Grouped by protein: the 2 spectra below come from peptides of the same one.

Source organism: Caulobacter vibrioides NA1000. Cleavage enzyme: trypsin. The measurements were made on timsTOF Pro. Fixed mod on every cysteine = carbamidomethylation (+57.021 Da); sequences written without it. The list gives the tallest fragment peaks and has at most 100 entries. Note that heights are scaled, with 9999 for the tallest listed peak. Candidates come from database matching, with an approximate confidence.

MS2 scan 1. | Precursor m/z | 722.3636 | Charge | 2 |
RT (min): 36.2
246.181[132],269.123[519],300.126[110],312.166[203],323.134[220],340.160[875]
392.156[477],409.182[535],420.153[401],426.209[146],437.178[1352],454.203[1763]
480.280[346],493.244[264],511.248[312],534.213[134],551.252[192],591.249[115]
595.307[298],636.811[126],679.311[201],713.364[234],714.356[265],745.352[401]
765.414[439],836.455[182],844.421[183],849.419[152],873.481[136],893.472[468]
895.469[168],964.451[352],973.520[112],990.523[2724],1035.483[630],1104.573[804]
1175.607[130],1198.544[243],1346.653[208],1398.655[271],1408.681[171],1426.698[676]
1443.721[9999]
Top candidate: PGNANPGAGLDAYVK (0.99)
Peaks accounted for: 246.181 [y2], 269.123 [b3], 312.166 [a4], 323.134 [b4-17], 340.160 [b4], 426.209 [a5], 437.178 [b5-17], 454.203 [b5], 480.280 [y4], 511.248 [PGAGLD internal], 551.252 [b6], 591.249 [b7-17], 595.307 [y5], 636.811 [y13-17^2+], 679.311 [b8], 713.364 [parent-18^2+], 765.414 [y7], 836.455 [y8], 849.419 [b10], 893.472 [y9], 964.451 [b11], 990.523 [y10], 1035.483 [b12], 1104.573 [y11], 1175.607 [y12], 1198.544 [b13], 1346.653 [y14], 1443.721 [parent]

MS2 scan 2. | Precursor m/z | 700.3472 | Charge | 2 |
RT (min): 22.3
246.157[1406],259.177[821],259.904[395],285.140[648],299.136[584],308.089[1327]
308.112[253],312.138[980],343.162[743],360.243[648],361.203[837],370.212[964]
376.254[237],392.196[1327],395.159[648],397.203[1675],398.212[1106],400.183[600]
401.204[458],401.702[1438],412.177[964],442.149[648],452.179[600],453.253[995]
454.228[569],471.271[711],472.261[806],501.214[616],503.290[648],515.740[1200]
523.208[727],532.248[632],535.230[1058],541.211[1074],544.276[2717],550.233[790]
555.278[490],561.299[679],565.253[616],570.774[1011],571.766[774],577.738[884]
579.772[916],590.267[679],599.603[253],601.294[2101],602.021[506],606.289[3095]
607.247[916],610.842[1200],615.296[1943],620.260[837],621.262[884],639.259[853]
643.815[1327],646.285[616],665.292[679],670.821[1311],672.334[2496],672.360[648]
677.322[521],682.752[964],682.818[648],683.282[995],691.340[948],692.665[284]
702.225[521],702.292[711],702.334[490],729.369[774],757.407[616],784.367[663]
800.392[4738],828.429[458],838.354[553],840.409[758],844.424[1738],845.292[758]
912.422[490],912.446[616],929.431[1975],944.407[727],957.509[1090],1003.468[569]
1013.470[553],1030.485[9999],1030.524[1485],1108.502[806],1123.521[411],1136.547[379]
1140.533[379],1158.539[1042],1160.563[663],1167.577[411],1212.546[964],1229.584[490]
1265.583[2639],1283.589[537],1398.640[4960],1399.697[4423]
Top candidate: VAAQTEQAGFYSK (0.99)
Peaks accounted for: 370.212 [b4], 397.203 [y3], 453.253 [b5-18], 454.228 [b5-17], 515.740 [y9^2+], 544.276 [y4], 570.774 [y10-18^2+], 579.772 [y10^2+], 601.294 [y5], 606.289 [y11-18^2+], 615.296 [y11^2+], 672.334 [y6], 691.340 [parent-18^2+], 800.392 [y7], 912.422 [y8-17], 929.431 [y8], 1003.468 [b10], 1013.470 [y9-17], 1030.485 [y9], 1140.533 [y10-18], 1158.539 [y10], 1212.546 [y11-17], 1229.584 [y11], 1283.589 [y12-17]

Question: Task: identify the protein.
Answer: Uncharacterized protein (CCNA_00398, A0A0H3C6R0).

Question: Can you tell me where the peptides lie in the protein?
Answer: PGNANPGAGLDAYVK (125-139), VAAQTEQAGFYSK (288-300).

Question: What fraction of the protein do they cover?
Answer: 6% coverage, from 28 of 452 residues.